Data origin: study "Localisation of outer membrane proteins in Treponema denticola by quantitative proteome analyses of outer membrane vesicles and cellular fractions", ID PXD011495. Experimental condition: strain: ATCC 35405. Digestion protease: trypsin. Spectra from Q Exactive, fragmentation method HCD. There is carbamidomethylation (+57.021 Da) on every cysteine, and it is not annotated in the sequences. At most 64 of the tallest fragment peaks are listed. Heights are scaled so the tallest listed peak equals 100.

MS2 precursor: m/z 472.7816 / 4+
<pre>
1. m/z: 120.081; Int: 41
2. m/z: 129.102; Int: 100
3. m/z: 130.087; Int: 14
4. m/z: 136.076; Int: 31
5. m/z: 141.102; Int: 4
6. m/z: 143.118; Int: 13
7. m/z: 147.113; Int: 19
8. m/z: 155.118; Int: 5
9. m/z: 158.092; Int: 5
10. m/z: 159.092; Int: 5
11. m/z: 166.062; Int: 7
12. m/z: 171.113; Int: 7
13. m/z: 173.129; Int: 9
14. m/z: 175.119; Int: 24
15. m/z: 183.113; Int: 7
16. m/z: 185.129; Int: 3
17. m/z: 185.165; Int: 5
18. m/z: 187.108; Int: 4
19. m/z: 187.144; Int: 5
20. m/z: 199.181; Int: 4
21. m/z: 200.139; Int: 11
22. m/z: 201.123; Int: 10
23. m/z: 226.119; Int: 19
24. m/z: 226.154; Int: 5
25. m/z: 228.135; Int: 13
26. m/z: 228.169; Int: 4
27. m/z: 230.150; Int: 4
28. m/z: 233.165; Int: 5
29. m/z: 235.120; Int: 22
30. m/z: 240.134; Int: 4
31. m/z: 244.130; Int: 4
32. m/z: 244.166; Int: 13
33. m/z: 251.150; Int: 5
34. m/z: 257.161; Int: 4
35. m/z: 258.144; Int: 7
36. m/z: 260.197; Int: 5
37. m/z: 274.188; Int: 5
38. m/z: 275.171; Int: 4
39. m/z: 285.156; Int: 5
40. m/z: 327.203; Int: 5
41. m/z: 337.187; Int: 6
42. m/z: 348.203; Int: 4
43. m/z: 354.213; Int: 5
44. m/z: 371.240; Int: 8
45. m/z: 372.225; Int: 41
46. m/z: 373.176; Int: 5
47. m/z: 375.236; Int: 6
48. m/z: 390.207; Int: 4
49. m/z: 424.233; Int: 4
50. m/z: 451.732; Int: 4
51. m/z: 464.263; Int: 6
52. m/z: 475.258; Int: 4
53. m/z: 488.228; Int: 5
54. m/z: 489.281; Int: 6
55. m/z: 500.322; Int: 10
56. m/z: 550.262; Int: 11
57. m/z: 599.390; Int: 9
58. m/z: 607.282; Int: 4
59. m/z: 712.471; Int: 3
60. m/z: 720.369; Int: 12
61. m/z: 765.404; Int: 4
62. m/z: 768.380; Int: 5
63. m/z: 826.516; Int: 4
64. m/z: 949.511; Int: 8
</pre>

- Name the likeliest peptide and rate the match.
  TKPHISDIGINIVKPQK [99%]

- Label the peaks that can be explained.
  - y1-18, 129.102
- y3, 372.225
- y1, 147.113
- y1-17, 130.087
- internal PHISD, 550.262
- y4, 500.322
- y5, 599.390
- b9, 949.511
- y2-17, 258.144
- b4, 464.263
- internal GIN, 285.156
- b3, 327.203
- y3-18, 354.213
- y7, 826.516
- b9(2+), 475.258
- b7(2+), 390.207
- y2-18, 257.161
- b2, 230.150
- y2, 275.171
- internal PHI, 348.203
- y6, 712.471